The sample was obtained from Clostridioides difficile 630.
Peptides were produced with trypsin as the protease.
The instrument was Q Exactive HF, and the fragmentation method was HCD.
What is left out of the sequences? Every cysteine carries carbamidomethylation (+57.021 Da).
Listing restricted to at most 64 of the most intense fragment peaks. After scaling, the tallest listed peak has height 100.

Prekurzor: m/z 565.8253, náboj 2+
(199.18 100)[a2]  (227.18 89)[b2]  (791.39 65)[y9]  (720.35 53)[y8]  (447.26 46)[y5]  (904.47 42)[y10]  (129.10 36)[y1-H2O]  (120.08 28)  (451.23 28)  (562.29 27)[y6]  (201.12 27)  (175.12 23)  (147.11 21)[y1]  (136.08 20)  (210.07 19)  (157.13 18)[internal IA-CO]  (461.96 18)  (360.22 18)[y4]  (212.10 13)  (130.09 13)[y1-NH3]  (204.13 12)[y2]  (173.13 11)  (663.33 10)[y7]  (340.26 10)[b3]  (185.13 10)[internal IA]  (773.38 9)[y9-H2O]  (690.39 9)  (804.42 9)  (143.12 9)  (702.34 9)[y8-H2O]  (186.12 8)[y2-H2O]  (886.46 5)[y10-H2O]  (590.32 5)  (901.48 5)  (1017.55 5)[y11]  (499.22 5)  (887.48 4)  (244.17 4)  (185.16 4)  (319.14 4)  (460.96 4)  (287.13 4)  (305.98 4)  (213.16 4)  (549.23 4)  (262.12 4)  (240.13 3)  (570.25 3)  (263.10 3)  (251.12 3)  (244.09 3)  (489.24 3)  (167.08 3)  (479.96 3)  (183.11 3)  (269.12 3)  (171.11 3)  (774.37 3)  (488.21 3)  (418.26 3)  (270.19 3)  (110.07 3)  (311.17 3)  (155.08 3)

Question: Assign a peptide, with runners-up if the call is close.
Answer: ILIAGTN(+0.98)SGVGK
Conf.: high, 99%

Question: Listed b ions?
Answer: b2 and b3.

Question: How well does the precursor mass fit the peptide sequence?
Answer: The expected m/z is 565.8244, making the error +1.6 ppm.

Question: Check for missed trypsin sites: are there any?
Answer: The peptide contains none.

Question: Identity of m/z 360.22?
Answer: It is y4 at m/z 360.22: the last 4 residues (GVGK), charge 1+.